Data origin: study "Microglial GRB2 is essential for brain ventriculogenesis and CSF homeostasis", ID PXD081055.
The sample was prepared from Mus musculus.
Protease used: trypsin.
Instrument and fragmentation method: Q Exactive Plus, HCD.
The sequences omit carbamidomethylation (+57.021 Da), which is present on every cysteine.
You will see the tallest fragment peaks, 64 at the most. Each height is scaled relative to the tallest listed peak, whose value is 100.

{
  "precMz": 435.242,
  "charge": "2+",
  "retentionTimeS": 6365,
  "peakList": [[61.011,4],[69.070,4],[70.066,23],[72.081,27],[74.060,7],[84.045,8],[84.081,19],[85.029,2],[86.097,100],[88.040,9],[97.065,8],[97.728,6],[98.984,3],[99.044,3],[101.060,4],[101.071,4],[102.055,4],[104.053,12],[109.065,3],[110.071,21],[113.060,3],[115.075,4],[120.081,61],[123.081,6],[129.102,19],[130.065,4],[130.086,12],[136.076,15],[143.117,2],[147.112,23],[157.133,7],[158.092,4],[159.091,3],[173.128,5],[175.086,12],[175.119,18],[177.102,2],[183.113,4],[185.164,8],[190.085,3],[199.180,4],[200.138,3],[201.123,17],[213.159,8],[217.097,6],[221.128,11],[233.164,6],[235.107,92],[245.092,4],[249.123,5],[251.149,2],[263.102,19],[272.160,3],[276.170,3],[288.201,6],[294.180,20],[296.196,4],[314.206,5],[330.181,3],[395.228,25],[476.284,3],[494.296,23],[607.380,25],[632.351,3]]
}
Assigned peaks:
- imm. V, 72.08
- imm. T, 74.06
- imm. K-NH3, 84.08
- imm. L/I, 86.10
- a1, 88.04
- imm. F, 120.08
- y1-H2O, 129.10
- y1-NH3, 130.09
- y1, 147.11
- internal-VT-CO, 173.13
- internal-VT-H2O, 183.11
- internal-LV-CO, 185.16
- internal-VT, 201.12
- internal-LV, 213.16
- internal-TF-CO, 221.13
- a2, 235.11
- b2-H2O, 245.09
- internal-TF, 249.12
- b2, 263.10
- y2-H2O, 276.17
- y2, 294.18
- internal-LVT-H2O, 296.20
- internal-LVT, 314.21
- y3, 395.23
- y4-H2O, 476.28
- y4, 494.30
- y5, 607.38
Ranked matches:
- DFLVTFK	0.99
Modified residues: none
Molecular formula: C43H64N8O11
Monoisotopic mass: 868.4695 Da
Matched intensity: 71%
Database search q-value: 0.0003
Protein's organism: Mus musculus
Observed mass: 868.469 Da